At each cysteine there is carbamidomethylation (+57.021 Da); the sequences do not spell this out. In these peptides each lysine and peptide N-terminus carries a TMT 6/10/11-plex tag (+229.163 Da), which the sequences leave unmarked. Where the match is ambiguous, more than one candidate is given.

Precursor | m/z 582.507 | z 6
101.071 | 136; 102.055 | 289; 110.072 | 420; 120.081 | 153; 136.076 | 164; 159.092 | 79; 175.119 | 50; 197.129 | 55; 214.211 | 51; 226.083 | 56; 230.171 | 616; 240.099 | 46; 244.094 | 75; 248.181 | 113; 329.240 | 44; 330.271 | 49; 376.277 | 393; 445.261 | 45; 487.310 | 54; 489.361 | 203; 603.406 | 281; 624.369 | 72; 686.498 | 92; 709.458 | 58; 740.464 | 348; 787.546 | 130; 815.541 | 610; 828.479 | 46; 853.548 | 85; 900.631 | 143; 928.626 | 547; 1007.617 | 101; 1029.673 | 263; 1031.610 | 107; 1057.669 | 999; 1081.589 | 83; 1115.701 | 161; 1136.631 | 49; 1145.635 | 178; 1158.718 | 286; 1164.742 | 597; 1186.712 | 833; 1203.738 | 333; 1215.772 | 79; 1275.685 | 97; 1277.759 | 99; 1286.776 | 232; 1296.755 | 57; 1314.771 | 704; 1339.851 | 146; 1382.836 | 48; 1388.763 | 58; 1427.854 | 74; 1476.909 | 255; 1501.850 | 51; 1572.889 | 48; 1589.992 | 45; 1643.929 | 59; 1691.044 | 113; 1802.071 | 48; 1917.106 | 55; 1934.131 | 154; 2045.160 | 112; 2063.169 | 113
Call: VKELEEQLENETLHKEIHNLK
Conf.: near certain, 99%
Modified residues: only the fixed ones
Monoisotopic mass: 3489.0014 Da
Explained intensity: 76%
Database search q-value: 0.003
Source protein: Shootin-1 (SHTN1, A0MZ66)
Residues: 287-307
Stretches of unproven order: N10-E11, K15-E16
Labelled peaks: 1057.669 b5, 1186.712 b6, 1314.771 b7, 230.171 cleaved tag, 815.541 b3, 928.626 b4, 110.072 immonium H, 376.277 y1, 740.464 y4, 102.055 immonium E, 1158.718 a6, 603.406 y3, 1029.673 a5, 1476.909 y8, 1286.776 a7, 489.361 y2, 1934.131 y12, 1339.851 y7, 900.631 a4, 101.071 immonium Q, 787.546 a3, 1691.044 y10, 2063.169 y13, 2045.160 y13-H2O, 686.498 b2, 853.548 y5, 244.094 int(EN), 1427.854 b8, 624.369 int(HKE), 709.458 int(TLHK), 1296.755 b7-H2O, 226.083 int(EN-H2O), 1917.106 y12-NH3, 487.310 int(KE), 1572.889 y20-NH3++, 1802.071 y11-H2O, 1589.992 y9, 329.240 b1

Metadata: The sample derives from Homo sapiens. Sample details: strain: iPSC line with NKX2-1 GFP and SFTPC tdTomato reporters; material: iPSC-derived alveolar epithelial type 2 cells; genotype: doxycycline-inducible KRAS G12D in AAVS1; extract: whole proteome; tmt mix: doxycycline vs vehicle. The digest was prepared with trypsin. Which instrument? Q Exactive HF-X. Processing: isotope clusters collapsed and converted to charge 1; other peaks left as measured.